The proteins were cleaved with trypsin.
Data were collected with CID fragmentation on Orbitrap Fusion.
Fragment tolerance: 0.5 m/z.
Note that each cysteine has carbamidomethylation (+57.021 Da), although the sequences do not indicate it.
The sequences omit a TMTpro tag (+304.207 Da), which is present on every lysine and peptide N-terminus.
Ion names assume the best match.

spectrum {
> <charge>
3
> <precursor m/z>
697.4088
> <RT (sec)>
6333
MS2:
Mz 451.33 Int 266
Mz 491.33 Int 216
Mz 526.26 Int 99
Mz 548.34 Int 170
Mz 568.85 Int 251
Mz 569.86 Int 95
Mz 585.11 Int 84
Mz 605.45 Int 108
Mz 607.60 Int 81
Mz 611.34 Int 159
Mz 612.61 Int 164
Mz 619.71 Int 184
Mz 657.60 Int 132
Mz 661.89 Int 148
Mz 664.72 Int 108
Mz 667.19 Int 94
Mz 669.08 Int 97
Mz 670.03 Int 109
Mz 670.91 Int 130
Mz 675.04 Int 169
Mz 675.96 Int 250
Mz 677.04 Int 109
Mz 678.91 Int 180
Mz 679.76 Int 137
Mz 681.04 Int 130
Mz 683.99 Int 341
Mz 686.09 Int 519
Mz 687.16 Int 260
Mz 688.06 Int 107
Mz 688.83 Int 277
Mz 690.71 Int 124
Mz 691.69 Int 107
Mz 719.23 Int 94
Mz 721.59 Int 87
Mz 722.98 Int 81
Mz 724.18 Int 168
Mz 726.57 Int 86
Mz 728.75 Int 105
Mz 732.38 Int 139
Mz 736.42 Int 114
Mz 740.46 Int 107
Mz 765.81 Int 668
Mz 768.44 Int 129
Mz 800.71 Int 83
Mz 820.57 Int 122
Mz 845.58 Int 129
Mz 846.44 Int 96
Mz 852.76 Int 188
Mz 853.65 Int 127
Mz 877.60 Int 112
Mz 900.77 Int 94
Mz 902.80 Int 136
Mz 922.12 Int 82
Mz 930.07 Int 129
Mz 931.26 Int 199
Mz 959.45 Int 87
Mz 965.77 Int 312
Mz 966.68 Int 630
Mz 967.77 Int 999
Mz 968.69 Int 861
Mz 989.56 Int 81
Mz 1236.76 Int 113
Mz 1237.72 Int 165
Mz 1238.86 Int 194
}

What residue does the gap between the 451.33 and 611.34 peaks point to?
Subtraction gives 160.01, which matches the residue mass of cysteine (C) with carbamidomethylation (160.03).

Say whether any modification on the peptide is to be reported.
No, none to report.

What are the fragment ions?
451.33 [y1]; 611.34 [y2]; 800.71 [y8++]; 491.33 [b1]; 1237.72 [b5]; 683.99 [b6++]; 740.46 [b7++]; 820.57 [b8++]; 675.04 [b6-H2O++]

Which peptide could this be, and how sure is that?
WKQSVELCK
ID confidence: 0.99

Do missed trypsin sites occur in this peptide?
1 skipped, after K2.

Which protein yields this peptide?
Clathrin heavy chain 1 (CLTC, Q00610), residues 1521 to 1529.

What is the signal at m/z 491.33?
m/z 491.33 is b1: the first residue (W), charge 1+.